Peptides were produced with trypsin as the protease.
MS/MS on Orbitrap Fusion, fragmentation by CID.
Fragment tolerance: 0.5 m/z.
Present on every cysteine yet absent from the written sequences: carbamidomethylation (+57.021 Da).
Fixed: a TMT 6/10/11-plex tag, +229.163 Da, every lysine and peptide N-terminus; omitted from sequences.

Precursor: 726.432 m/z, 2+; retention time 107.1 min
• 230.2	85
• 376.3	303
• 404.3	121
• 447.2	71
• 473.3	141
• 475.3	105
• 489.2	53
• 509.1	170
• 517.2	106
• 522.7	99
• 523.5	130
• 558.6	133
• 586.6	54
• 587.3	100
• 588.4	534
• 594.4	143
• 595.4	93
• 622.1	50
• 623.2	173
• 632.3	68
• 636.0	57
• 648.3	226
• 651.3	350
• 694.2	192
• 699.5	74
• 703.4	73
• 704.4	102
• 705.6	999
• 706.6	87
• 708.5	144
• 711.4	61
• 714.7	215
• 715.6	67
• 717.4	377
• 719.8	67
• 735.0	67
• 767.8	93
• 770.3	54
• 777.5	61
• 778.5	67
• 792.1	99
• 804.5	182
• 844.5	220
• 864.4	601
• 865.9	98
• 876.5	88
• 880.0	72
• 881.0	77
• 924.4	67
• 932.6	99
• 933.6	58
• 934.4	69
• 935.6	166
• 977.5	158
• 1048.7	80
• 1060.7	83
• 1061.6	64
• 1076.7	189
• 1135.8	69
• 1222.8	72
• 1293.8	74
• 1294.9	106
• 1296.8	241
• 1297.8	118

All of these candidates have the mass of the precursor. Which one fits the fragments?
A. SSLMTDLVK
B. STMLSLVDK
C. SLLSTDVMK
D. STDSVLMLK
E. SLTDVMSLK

A, sequence SSLMTDLVK. Matches (b and y ions) = 14 for A, 4 for B, 3 for C, 5 for D and 5 for E.

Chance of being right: 99%
Annotation: 376.3 (y1), 475.3 (y2), 588.4 (y3), 703.4 (y4), 804.5 (y5), 935.6 (y6), 1048.7 (y7), 1135.8 (y8), 404.3 (b2), 517.2 (b3), 648.3 (b4), 864.4 (b6), 977.5 (b7), 1076.7 (b8), 717.4 (p-H2O++)